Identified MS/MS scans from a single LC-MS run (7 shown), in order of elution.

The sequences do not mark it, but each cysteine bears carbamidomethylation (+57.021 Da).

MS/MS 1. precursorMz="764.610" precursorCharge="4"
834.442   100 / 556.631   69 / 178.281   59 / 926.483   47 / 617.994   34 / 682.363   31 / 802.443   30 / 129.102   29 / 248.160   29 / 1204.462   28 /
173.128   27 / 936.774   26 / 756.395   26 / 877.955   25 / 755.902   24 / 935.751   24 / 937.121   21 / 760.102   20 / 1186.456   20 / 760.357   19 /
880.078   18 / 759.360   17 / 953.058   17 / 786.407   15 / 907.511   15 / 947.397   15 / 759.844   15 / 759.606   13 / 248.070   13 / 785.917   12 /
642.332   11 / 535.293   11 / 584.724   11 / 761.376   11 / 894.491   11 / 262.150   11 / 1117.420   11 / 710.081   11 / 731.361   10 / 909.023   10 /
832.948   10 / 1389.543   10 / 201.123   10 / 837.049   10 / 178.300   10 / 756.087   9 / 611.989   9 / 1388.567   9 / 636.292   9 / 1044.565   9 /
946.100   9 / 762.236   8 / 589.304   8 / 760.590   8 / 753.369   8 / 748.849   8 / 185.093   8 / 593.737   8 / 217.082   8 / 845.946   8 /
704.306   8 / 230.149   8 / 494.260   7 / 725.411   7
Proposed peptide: SCSQAGHAGSSSSPSPGPPM[Oxidation]KHPKPSVHSR (highly likely, 90%)
Species: Mus musculus
Matched peaks: int. SP 185.093 | b2 248.070 | y2 262.150 | y15+++ 556.631 | b13-H2O++ 593.737 | y17+++ 617.994 | y6 682.363 | precursor-H2O++++ 760.102 | precursor-NH3++++ 760.357 | y14++ 785.917 | y15-CH4SO++ 802.443 | y15++ 834.442 | y16++ 877.955 | y17-CH4SO++ 894.491 | y8 907.511 | y17++ 926.483 | y9 1044.565 | b12 1117.420 | b13-H2O 1186.456 | b13 1204.462

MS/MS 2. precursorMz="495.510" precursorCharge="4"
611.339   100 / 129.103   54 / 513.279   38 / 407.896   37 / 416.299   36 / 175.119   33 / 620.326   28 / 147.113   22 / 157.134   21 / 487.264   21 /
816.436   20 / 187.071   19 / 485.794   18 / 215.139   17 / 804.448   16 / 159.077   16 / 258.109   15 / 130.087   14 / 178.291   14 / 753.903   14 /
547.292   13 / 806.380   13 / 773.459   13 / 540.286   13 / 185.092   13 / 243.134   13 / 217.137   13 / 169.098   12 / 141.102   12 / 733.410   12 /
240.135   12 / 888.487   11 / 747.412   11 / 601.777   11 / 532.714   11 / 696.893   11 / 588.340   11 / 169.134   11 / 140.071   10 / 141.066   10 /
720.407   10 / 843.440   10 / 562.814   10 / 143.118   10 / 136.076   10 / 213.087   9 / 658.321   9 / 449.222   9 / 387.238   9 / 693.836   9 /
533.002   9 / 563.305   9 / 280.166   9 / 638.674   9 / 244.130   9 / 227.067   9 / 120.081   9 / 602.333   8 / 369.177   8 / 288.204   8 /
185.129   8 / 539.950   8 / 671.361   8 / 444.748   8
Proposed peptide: ETLEDGLPVHDGKGDIRK (almost certain, 99%)
Species: Mus musculus
Matched peaks: y1-H2O 129.103 | y1-NH3 130.087 | y1 147.113 | b2-H2O 213.087 | y7++ 387.238 | y11+++ 407.896 | y3 416.299 | y8++ 444.748 | y9++ 513.279 | y10++ 562.814 | y5 588.340 | y11-H2O++ 602.333 | y11++ 611.339 | y14++ 753.903 | y7 773.459 | y8 888.487

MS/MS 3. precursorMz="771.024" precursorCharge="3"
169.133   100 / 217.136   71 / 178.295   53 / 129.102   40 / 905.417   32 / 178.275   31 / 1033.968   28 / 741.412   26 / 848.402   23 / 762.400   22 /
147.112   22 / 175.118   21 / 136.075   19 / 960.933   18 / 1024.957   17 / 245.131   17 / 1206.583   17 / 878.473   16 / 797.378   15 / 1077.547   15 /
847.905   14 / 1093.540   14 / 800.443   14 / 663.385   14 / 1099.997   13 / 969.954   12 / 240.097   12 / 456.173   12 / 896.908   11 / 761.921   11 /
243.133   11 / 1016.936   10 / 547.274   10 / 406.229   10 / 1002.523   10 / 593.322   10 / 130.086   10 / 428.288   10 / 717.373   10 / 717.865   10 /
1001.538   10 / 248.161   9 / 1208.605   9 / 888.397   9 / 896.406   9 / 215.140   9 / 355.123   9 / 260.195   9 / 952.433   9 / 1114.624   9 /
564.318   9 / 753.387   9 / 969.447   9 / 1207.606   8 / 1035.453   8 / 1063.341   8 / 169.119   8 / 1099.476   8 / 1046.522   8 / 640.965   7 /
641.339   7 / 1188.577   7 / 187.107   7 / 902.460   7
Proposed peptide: LMEQDTCNLEEEERKASTK (almost certain, 99%)
Species: Mus musculus
Matched peaks: y1-H2O 129.102 | y1-NH3 130.086 | y1 147.112 | a2 217.136 | b2 245.131 | y2 248.161 | y4 406.229 | y12++ 717.373 | y13++ 797.378 | y14++ 847.905 | y14++ M+1 848.402 | y15-H2O++ 896.406 | y15-NH3++ 896.908 | y15++ 905.417 | y16-NH3++ 960.933 | y16++ 969.447 | y16++ M+1 969.954 | y17-H2O++ 1024.957 | y17++ 1033.968 | y9 1077.547 | y18++ 1099.476 | y10-H2O 1188.577 | y10 1206.583

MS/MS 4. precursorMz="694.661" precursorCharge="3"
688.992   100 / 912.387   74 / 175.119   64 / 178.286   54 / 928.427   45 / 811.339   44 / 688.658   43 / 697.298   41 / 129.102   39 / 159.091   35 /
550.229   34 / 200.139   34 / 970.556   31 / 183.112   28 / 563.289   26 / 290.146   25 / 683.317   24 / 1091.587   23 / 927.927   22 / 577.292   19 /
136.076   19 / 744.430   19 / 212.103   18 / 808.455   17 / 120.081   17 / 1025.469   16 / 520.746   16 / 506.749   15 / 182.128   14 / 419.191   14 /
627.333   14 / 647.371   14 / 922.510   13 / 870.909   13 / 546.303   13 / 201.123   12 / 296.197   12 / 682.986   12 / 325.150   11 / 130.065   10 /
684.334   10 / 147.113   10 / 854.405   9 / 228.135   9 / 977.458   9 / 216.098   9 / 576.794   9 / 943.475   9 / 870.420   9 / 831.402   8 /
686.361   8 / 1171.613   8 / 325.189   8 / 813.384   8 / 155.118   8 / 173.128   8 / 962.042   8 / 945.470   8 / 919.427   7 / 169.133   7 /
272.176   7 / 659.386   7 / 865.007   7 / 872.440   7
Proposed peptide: QVDDRKEWLTNFMEDR (almost certain, 99%)
Species: Mus musculus
Matched peaks: imm F 120.081 | imm W 159.091 | y1 175.119 | a2 200.139 | int. TN 216.098 | b2 228.135 | y2 290.146 | b3-H2O 325.150 | y3 419.191 | b8-NH3++ 520.746 | y4 550.229 | b9-H2O++ 576.794 | b11-H2O++ 684.334 | precursor-H2O+++ 688.658 | precursor-NH3+++ 688.992 | y5 697.298 | y6 811.339 | b7-NH3 854.405 | y13++ 870.420 | y7 912.387 | y14++ 927.927 | y14++ M+1 928.427 | y15++ 977.458 | y8 1025.469

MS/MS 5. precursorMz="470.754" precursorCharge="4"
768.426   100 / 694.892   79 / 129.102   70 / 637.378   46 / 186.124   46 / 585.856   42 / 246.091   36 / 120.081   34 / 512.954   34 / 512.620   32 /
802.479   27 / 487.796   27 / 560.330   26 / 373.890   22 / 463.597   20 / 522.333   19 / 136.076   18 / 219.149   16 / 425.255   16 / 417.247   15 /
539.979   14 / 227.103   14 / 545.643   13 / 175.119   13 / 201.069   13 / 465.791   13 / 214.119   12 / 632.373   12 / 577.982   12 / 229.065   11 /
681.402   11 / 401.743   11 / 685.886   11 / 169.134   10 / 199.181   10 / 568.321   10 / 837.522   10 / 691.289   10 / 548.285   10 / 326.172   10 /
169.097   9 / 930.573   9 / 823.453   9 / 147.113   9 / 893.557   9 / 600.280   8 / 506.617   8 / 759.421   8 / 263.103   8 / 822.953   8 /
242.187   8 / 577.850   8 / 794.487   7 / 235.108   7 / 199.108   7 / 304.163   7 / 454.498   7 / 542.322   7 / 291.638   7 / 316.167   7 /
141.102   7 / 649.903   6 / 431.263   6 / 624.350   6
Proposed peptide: MNVFDTELKGLSKIER (almost certain, 99%)
Species: Mus musculus
Matched peaks: imm F 120.081 | y1 175.119 | int. KG 186.124 | int. NV 214.119 | b2-NH3 229.065 | int. FD-CO 235.108 | int. LK 242.187 | b2 246.091 | int. FD 263.103 | y2 304.163 | y7++ 401.743 | y3 417.247 | y11+++ 425.255 | y12+++ 463.597 | y8++ 465.791 | y13+++ 512.620 | y13+++ M+1 512.954 | y9++ 522.333 | y14+++ 545.643 | y10-H2O++ 577.850 | y5 632.373 | y11++ 637.378 | y12-H2O++ 685.886 | y12++ 694.892 | y13-H2O++ 759.421 | y13++ 768.426 | y7 802.479 | y8 930.573

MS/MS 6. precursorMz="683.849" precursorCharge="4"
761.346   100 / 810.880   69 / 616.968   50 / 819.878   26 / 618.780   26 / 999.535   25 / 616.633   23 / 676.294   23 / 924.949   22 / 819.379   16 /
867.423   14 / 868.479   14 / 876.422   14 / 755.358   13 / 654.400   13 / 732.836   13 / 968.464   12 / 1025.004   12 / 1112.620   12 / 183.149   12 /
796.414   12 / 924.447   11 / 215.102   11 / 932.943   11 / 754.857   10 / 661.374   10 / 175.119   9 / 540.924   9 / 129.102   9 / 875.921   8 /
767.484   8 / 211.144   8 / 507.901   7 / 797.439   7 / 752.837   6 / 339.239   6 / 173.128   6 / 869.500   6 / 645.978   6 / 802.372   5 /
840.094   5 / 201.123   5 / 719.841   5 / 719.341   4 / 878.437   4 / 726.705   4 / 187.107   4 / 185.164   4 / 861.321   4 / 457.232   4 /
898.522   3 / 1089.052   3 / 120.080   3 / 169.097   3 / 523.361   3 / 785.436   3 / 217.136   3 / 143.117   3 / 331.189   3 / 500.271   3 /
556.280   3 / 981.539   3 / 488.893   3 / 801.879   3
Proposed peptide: VDMPLKLAMIVGIDCYHDTTAGRR (almost certain, 99%)
Species: Mus musculus
Matched peaks: y1 175.119 | int. PL-CO 183.149 | a2 187.107 | int. PL 211.144 | b2 215.102 | y6++ 331.189 | int. PLK 339.239 | y8++ 457.232 | y12+++ 488.893 | b9++ 500.271 | y13+++ 507.901 | int. PLKLA 523.361 | y14+++ 540.924 | b5 556.280 | y10++ 618.780 | y17+++ 645.978 | int. PLKLAM 654.400 | y6 661.374 | y11++ 676.294 | y12++ 732.836 | y13-NH3++ 752.837 | y13++ 761.346 | y21+++ 796.414 | y14-H2O++ 801.879 | y14-NH3++ 802.372 | y14++ 810.880 | y22+++ 840.094 | y15++ 867.423 | y23+++ 878.437 | y16++ 932.943 | y17++ 968.464 | b9 999.535 | y18++ 1025.004 | y19++ 1089.052 | b10 1112.620

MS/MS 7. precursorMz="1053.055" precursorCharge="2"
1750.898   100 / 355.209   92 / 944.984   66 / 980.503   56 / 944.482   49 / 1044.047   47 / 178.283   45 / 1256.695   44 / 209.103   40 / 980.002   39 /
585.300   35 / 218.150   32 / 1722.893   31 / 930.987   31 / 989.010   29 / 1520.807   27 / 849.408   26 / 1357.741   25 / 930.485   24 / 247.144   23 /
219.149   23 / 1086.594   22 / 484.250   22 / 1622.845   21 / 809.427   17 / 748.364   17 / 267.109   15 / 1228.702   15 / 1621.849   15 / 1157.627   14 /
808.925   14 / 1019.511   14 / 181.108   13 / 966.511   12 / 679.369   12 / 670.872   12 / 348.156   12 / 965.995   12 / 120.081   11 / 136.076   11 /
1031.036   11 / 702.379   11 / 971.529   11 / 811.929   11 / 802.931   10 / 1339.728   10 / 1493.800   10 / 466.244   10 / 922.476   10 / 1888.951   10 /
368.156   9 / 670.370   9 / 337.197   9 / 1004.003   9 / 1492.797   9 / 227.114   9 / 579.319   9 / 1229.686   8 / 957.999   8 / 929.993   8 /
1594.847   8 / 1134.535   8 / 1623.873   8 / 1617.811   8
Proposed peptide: VFLENVIRDAVTYTEHAK (almost certain, 99%)
Matched peaks: imm F 120.081 | imm Y 136.076 | int. HA-CO 181.108 | int. HA 209.103 | y2 218.150 | a2 219.149 | b2 247.144 | int. EH 267.109 | y3-H2O 337.197 | y3 355.209 | int. TEH 368.156 | y4-H2O 466.244 | y4 484.250 | b10++ 579.319 | y5 585.300 | b12-H2O++ 670.370 | b12-NH3++ 670.872 | b12++ 679.369 | b6 702.379 | y6 748.364 | y14++ 808.925 | y14++ M+1 809.427 | y7 849.408 | y16++ 929.993 | b16++ 944.482 | b16++ M+1 944.984 | b17++ 980.002 | b17++ M+1 980.503 | y9 1019.511 | precursor-H2O++ 1044.047 | b9 1086.594 | y10 1134.535 | b10 1157.627 | a11 1228.702 | b11 1256.695 | b12-H2O 1339.728 | b12 1357.741 | b13 1520.807 | b14 1621.849 | b14 M+1 1622.845 | a15 1722.893 | b15 1750.898

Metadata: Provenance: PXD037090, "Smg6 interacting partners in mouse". Taxon: Mus musculus. The study asks how the NMD endonuclease SMG6 acts in male germ cells and whether it links to the chromatoid body and the piRNA pathway. Testis lysates from adult mice were immunoprecipitated with anti-SMG6, anti-SMG7 or rabbit IgG control, and the bound proteins were identified by mass spectrometry. Adult mouse testis lysate in nondenaturing buffer; IP with anti-SMG6, anti-SMG7 or rabbit IgG on Dynabeads Protein G; washed; nanoLC (C18, 30 min gradient) Orbitrap MS with HCD data-dependent acquisition. Sample conditions: material: chromatoid body from testis; genotype: control (Smg6 floxed, Ngn3-Cre negative); extract: DDX4 immunoprecipitation (chromatoid body isolation). Cleaved with trypsin. Instrument used: LTQ Orbitrap Elite. Fragmentation used: HCD.